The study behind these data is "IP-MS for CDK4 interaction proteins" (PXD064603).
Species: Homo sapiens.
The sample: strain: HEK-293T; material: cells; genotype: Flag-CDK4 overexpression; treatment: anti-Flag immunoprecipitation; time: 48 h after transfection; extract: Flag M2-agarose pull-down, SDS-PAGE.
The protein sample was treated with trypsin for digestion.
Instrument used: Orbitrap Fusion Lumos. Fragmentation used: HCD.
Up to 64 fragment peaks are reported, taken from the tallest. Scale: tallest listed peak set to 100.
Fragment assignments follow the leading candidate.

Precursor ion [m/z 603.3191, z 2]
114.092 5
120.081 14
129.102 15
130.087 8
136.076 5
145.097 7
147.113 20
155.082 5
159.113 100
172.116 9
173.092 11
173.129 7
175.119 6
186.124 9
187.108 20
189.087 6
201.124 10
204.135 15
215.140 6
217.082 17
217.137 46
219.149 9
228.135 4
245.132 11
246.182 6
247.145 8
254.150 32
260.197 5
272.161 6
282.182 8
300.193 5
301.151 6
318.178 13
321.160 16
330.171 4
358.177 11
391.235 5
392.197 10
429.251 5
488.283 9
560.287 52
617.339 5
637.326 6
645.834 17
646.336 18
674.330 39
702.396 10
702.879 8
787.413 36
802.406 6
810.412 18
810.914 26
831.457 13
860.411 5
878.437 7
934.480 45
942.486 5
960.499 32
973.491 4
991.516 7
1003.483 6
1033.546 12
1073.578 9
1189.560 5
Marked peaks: 147.11 y1+ | 321.16 y2+ | 392.20 y3+ | 560.29 y5+ | 674.33 y6+ | 787.41 y7+ | 934.48 y8+ | 1033.55 y9+ | 173.09 b2+ | 272.16 b3+ | 129.10 y1-H2O+ | 130.09 y1-NH3+ | 155.08 b2-H2O+ | 254.15 b3-H2O+ | 145.10 a2+ | 120.08 imm(F)
Putative IDs:
* ATVFLNPAAC(pam)K 75%
* something else 25%